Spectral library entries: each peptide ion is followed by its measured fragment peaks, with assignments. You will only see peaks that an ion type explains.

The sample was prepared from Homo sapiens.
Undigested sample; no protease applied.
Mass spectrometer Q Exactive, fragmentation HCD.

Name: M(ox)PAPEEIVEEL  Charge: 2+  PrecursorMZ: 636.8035
132.101 735 y1
181.097 73 b2-CH4SO
243.133 999 y2-H2O
245.096 163 b2
252.133 61 b3-CH4SO
261.144 166 y2
316.132 191 b3
356.145 187 PEE internal
372.177 93 y3-H2O
427.183 69 APEE internal
469.229 147 PEEI internal
524.235 121 PAPEE internal
542.227 57 b5
568.295 151 PEEIV internal
671.270 540 b6
697.340 106 PEEIVE internal
720.356 164 b7-CH4SO
756.359 85 a7
766.346 71 b7-H2O
784.352 875 b7
865.419 123 b8-H2O
883.420 437 b8
948.471 123 b9-CH4SO
1012.463 258 b9
1141.513 80 b10
Match confidence: 99%

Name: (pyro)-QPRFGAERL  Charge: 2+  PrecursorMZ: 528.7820
112.087 245 immonium R-NH3
120.080 545 immonium F
132.102 999 y1
209.092 324 b2
271.176 351 y2-NH3
288.203 474 y2
348.167 430 b3-NH3
416.228 295 y7-NH3^2
463.232 548 b8^2
488.283 211 y4
545.304 850 y5
640.320 686 b6
692.374 497 y6
741.365 220 a7
769.363 971 b7
908.436 306 b8-NH3
Match confidence: 99%

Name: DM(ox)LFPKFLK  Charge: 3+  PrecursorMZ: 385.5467
129.102 999 y1-H2O
130.086 317 y1-NH3
147.112 437 y1
199.071 218 b2-CH4SO
204.136 103 y3^2
260.197 224 y2
263.069 249 b2
312.155 69 b3-CH4SO
316.710 468 y5^2
358.210 425 LFP internal
364.214 628 precursor-CH4SO^3
373.223 106 FPK internal
376.153 124 b3
390.244 603 y6^2
407.265 475 y3
446.785 84 y7^2
459.224 167 b4-CH4SO
486.308 79 LFPK internal
520.294 59 FPKF internal
535.359 99 y4
632.412 766 y5
779.479 103 y6
Match confidence: 99%

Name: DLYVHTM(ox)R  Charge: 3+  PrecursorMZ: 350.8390
110.071 245 immonium H
112.087 26 immonium R-NH3
136.075 508 immonium Y
175.119 62 y1
201.123 999 a2
209.140 24 VH-CO internal
229.118 53 b2
235.144 335 YV-CO internal
237.135 64 VH internal
248.635 349 y4-CH4SO^2
263.139 69 YV internal
271.629 143 y4-H2O^2
280.634 498 y4^2
298.169 104 y5-CH4SO^2
321.163 76 y5-H2O^2
330.168 227 y5^2
359.204 140 y3-CH4SO
379.700 124 y6-CH4SO^2
400.197 45 YVH internal
402.696 30 y6-H2O^2
411.700 229 y6^2
423.202 158 y3
496.262 307 y4-CH4SO
542.250 24 y4-H2O
560.260 231 y4
595.329 53 y5-CH4SO
659.327 39 y5
Match confidence: 99%

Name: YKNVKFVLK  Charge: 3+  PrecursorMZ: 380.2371
120.081 704 immonium F
129.102 999 y1-H2O
130.086 210 y1-NH3
136.075 638 immonium Y
147.113 247 y1
186.124 58 NV-CO internal
214.119 24 NV internal
219.149 59 FV-CO internal
242.186 46 y2-H2O
247.144 84 FV internal
260.197 178 y2
292.166 53 b2
342.212 34 KNV internal
359.265 46 y3
374.562 24 precursor-NH3^3
390.725 22 b6^2
406.208 51 b3
424.274 38 y7^2
440.257 60 b7^2
470.308 44 KNVK internal
479.809 28 y8-NH3^2
488.322 98 y8^2
496.798 135 b8^2
505.277 38 b4
506.334 135 y4
634.429 44 y5
733.495 23 y6
847.539 37 y7
Match confidence: 99%

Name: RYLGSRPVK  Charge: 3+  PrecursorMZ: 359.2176
129.102 999 y1-H2O
130.086 786 y1-NH3
136.075 104 immonium Y
147.113 484 y1
292.177 108 a2
320.172 454 b2
353.212 97 precursor-H2O^3
353.543 123 precursor-NH3^3
367.209 437 b6^2
415.243 107 b3-H2O
415.735 252 b7^2
465.269 747 b8^2
473.250 111 b4-NH3
626.362 111 y6-NH3
643.387 193 y6
Match confidence: 99%